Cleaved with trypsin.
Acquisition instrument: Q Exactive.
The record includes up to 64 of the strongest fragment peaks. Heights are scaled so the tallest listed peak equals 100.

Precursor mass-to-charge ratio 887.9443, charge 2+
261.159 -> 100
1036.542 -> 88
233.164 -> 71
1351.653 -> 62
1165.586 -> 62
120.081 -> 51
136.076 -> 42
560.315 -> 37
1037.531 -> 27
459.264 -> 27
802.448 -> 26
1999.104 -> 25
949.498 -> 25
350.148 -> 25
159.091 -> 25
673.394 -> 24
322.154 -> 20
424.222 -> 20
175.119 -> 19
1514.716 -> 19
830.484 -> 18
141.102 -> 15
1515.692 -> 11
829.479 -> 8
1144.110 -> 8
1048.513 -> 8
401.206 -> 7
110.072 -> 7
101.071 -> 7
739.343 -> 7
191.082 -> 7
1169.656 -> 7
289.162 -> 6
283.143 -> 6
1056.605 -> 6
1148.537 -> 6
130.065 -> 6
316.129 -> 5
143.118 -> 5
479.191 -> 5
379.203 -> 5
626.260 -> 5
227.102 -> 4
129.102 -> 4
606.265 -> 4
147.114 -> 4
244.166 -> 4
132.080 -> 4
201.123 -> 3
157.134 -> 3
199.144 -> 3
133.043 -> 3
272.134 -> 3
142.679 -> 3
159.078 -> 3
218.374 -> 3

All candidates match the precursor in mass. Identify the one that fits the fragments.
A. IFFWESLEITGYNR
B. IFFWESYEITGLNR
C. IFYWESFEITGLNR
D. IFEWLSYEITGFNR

Answer: C
Ion types: b and y; matched: 5 for A, 8 for B, 14 for C and 4 for D.

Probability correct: 99%
Fragment annotation:
imm(F)	120.081
imm(Y)	136.076
int. TG	159.078
imm(W)	159.091
y1	175.119
a2	233.164
b2	261.159
y2-NH3	272.134
y2	289.162
int. WE	316.129
int. YW-CO	322.154
int. YW	350.148
int. EITG	401.206
b3	424.222
y4	459.264
int. YWE	479.191
y5	560.315
int. FYWE	626.260
y6	673.394
b5	739.343
y7	802.448
y8	949.498
y9	1036.542
y10-NH3	1148.537
y10	1165.586
y11	1351.653
y12	1514.716